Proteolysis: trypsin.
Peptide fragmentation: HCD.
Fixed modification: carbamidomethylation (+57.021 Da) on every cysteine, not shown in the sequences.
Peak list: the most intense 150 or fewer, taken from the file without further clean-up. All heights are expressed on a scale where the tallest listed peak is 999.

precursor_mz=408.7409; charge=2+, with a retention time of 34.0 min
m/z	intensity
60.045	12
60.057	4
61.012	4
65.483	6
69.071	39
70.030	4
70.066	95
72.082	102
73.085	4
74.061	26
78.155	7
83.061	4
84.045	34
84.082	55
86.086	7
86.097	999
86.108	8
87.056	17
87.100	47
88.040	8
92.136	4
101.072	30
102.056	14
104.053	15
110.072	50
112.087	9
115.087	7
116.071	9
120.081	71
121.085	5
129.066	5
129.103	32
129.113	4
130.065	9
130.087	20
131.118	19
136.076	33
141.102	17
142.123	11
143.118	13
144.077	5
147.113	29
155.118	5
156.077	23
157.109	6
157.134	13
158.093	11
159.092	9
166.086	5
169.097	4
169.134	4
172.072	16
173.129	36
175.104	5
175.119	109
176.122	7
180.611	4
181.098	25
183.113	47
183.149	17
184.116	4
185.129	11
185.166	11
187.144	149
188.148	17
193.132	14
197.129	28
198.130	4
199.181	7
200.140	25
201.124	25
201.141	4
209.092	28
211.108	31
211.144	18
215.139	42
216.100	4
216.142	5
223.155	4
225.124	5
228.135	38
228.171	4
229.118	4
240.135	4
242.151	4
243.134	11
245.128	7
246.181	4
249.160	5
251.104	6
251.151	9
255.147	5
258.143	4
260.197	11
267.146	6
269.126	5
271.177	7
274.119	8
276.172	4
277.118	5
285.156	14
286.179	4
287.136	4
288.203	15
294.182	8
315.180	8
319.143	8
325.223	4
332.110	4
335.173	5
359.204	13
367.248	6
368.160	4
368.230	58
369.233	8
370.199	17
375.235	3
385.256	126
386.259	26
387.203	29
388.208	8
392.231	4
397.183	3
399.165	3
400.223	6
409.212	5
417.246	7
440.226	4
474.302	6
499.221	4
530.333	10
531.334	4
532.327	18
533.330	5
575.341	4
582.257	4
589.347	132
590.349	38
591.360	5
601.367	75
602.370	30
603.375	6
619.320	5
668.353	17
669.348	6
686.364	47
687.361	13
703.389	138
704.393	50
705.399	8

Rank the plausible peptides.
INGFPLR
Conf.: firm, 99%

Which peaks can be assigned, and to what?
imm L/I (86.097) | y6 (703.389) | y5 (589.347) | y3 (385.256) | y1 (175.119) | imm P (70.066) | imm F (120.081) | y3-NH3 (368.230) | y6 iso1 (704.393) | y6-NH3 (686.364) | imm L/I iso1 (87.100) | b2 (228.135) | y5 iso1 (590.349) | b2-NH3 (211.108) | y3 iso1 (386.259) | a2 (200.140) | y4 (532.327) | int PL (211.144) | imm N (87.056) | int PL-CO (183.149) | int NG (172.072) | y2 (288.203) | b3 (285.156) | y6-NH3 iso1 (687.361) | y1-NH3 (158.093) | imm R-NH3 (112.087) | y3-NH3 iso1 (369.233) | y6 iso2 (705.399) | int NGF (319.143) | y1 iso1 (176.122) | y2-NH3 (271.177) | int FP (245.128) | b3-H2O (267.146) | y3-H2O (367.248) | prec-NH3^2 (400.223) | y1-H2O (157.109) | y4 iso1 (533.330) | imm F iso1 (121.085) | int NG-CO (144.077) | a2 iso1 (201.141) | imm R (129.113)

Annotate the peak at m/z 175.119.
m/z 175.119 is assigned as y1, that is, the last residue (R), charge 1+.

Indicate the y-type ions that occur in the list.
y1, y2, y3, y4, y5 and y6.